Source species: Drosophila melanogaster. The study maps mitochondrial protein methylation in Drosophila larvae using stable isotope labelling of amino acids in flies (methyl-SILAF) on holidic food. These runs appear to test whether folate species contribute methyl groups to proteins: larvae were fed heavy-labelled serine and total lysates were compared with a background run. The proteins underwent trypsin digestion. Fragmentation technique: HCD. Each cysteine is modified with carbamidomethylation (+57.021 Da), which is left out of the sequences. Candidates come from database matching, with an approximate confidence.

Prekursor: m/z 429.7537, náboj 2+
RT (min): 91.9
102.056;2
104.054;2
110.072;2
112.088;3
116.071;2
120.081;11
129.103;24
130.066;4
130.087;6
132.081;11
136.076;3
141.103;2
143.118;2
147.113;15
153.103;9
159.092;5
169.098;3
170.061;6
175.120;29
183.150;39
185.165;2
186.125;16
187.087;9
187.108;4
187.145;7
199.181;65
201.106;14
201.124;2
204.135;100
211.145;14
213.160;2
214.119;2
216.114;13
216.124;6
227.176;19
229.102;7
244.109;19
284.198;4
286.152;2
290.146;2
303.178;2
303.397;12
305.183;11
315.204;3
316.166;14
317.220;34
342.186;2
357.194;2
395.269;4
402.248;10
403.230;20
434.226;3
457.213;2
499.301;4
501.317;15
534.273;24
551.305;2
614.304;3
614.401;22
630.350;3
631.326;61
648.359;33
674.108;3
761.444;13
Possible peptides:
1. PILTETGK: secure
Molecular formula: C38H67N9O13
Calculated monoisotopic mass: 857.4858 Da
Precursor mass error: +8.2 ppm
Explained intensity: 45%
Termini: one end was not made by the enzyme
Stretches of unproven order: L3-T4
Assignments: 102.056: imm. E; 129.103: y1-18; 130.087: y1-17; 147.113: y1; 183.150: a2; 186.125: y2-18; 187.108: y2-17; 204.135: y2; 211.145: b2; 305.183: y3; 316.166: y6-17^2+; 434.226: y4; 630.350: y6-18; 631.326: y6-17; 648.359: y6; 761.444: y7